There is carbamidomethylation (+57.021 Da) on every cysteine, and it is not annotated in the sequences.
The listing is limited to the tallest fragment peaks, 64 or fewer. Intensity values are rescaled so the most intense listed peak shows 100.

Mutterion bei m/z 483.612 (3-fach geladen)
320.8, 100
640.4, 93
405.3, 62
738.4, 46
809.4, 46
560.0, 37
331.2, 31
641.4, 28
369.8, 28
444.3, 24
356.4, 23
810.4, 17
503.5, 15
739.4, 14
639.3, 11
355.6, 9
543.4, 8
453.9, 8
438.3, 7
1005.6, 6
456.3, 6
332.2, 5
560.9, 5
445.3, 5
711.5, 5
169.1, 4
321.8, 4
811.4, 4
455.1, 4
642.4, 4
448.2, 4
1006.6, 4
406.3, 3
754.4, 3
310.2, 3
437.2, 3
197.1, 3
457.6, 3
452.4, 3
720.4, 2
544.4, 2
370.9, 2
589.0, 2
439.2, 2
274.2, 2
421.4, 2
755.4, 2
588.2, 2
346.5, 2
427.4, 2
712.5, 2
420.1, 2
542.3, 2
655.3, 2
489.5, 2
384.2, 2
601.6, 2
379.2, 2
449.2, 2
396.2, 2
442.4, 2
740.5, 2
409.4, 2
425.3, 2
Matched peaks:
- y2 +VR, 274.2
- y3 +G, 331.2
- y4 +L, 444.3
- y5 +V, 543.4
- y6 +P, 640.4
- y6++, 320.8
- y7 +A, 711.5
- y7++, 356.4
- b5, 639.3
- b6 +V, 738.4
- b6++, 369.8
- b7 +A, 809.4
- b7++, 405.3
- b8++ +P, 453.9
- b9 +V, 1005.6
- b9++, 503.5
- b10++ +L, 560.0
- b6-H2O, 720.4
- y4 13C, 445.3
- y5 13C, 544.4
- y6 13C, 641.4
- y7 13C, 712.5
- b6 13C, 739.4
- b7 13C, 810.4
- b9 13C, 1006.6
Top hit: [Gln->pyro-Glu]-QRLEEVAPVLGVR
Posterior probability: 0.99
Other contenders: none
Formula: C64H109N19O19; Bonds covered: 7 of 12; Protein match: Splicing factor TSR1 (TCDM_01758, V5B896); Protein positions: 59-71; Organism: Trypanosoma cruzi; Measured neutral mass: 1447.814 Da; Order not fixed by the main ion series: Q1-E5, V12-R13

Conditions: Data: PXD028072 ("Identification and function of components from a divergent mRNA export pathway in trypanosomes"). Biological source: Trypanosoma cruzi Dm28c. Proteolytic enzyme: trypsin. Instrument used: LTQ Orbitrap XL ETD. Fragment m/z values are accurate only to about 0.5.